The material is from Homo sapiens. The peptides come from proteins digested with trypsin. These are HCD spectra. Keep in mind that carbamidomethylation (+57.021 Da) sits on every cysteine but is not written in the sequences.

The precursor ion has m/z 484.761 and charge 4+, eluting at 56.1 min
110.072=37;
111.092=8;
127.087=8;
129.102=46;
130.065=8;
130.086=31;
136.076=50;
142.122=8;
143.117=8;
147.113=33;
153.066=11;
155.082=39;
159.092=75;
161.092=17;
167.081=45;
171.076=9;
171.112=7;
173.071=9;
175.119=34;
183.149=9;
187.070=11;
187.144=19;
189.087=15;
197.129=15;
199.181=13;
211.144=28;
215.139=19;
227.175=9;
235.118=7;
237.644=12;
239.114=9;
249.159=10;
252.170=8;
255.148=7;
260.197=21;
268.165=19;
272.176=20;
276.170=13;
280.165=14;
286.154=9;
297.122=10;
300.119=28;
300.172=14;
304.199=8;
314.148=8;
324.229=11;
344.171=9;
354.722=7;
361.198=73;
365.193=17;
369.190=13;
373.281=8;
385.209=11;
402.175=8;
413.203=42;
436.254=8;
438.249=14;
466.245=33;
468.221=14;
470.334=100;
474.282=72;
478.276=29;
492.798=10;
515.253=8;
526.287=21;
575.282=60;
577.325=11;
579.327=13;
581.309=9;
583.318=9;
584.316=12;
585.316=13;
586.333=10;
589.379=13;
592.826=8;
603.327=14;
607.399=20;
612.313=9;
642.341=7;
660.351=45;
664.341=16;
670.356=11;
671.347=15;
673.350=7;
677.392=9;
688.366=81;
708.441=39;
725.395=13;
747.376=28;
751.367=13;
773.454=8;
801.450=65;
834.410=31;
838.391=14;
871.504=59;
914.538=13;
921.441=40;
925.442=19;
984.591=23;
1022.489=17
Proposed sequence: KFPSDLLLTSSSGELWR [0.99]
Modified residues: none | Formula: C88H138N22O27 | Calculated monoisotopic mass: 1935.0102 Da | Organism: Homo sapiens | Observed mass: 1935.015 Da
Marked peaks: immonium W at 159.092, y1 at 175.119, y3++ at 237.644, b2 at 276.170, PSD internal at 300.119, y2-NH3 at 344.171, y2 at 361.198, PSDL internal at 413.203, y3 at 474.282, PSDLL internal at 526.287, b5 at 575.282, y4-H2O at 585.316, y4 at 603.327, y5-H2O at 642.341, y5 at 660.351, b6-H2O at 670.356, b6 at 688.366, y6 at 747.376, a7 at 773.454, b7 at 801.450, y7 at 834.410, b8 at 914.538, y8 at 921.441, y9 at 1022.489